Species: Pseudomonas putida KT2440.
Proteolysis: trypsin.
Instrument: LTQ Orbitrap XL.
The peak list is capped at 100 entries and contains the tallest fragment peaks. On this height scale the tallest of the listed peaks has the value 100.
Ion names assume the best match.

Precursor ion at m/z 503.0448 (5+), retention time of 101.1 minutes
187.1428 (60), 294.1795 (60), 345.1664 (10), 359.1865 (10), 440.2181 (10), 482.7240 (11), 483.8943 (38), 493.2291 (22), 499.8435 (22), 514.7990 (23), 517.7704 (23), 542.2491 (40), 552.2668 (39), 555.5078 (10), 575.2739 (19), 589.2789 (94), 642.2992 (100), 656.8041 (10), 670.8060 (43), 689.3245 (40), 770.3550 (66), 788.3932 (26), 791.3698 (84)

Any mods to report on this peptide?
Modifications to report: none.

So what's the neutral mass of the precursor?
(m/z − 1.00728) × 5 = 2510.188 Da.

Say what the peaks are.
y2 at 294.1795 | y4 at 552.2668 | y5 at 689.3245 | y5^2+ at 345.1664 | y6 at 788.3932 | y8^2+ at 517.7704 | b3 at 359.1865 | b6 at 642.2992 | b7 at 770.3550 | b9^2+ at 482.7240 | b11^2+ at 589.2789 | b12^2+ at 670.8060 | b13^3+ at 493.2291 | b14^3+ at 542.2491 | b15^3+ at 575.2739

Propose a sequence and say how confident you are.
* AMRPGEQHGVNYHFVVHEEFK - 0.99

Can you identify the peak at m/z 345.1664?
That peak, m/z 345.1664, is y5^2+: the last 5 residues (HEEFK), charge 2+.

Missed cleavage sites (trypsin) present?
Missed cleavages: none.

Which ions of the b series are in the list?
b3, b6, b7, b9, b11, b12, b13, b14 and b15.